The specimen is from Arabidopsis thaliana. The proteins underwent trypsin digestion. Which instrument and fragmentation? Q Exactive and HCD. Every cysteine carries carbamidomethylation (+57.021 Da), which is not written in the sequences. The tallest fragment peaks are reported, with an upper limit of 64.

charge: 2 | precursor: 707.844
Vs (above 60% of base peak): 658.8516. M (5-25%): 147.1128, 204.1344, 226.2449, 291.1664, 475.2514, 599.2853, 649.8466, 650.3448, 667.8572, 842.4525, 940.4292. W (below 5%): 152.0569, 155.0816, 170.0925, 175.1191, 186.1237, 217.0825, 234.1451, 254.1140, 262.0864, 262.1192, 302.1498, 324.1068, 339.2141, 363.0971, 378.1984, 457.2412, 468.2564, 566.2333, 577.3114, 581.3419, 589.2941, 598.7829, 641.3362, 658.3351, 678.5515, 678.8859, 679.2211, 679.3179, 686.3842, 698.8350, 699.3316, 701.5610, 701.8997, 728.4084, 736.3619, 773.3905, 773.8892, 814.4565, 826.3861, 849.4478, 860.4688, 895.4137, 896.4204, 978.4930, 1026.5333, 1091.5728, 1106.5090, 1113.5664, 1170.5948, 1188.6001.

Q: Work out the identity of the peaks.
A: 147.1128 = y1, 204.1344 = y2, 291.1664 = y3, 378.1984 = y4, 475.2514 = y5, 589.2941 = y6, 736.3619 = y7, 849.4478 = y8, 978.4930 = y9, 1091.5728 = y10, 324.1068 = b2, 566.2333 = b4, 679.3179 = b5, 826.3861 = b6, 940.4292 = b7, 186.1237 = y2-H2O, 457.2412 = y5-H2O, 339.2141 = b3-H3PO4, 468.2564 = b4-H3PO4, 581.3419 = b5-H3PO4, 728.4084 = b6-H3PO4, 842.4525 = b7-H3PO4, 1026.5333 = b9-H3PO4, 1106.5090 = b9-H2O, 1113.5664 = b10-H3PO4, 1170.5948 = b11-H3PO4, 658.8516 = prec-H3PO4++, 698.8350 = prec-H2O++, 699.3316 = prec-NH3++, 262.1192 = int. FN

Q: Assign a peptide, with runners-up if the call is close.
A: RS(ph)LEIFNPSSGK
ID confidence: 0.99

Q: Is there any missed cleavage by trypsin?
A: Missed sites: 1, after R1.

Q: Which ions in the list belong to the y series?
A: y1, y2, y3, y4, y5, y6, y7, y8, y9 and y10.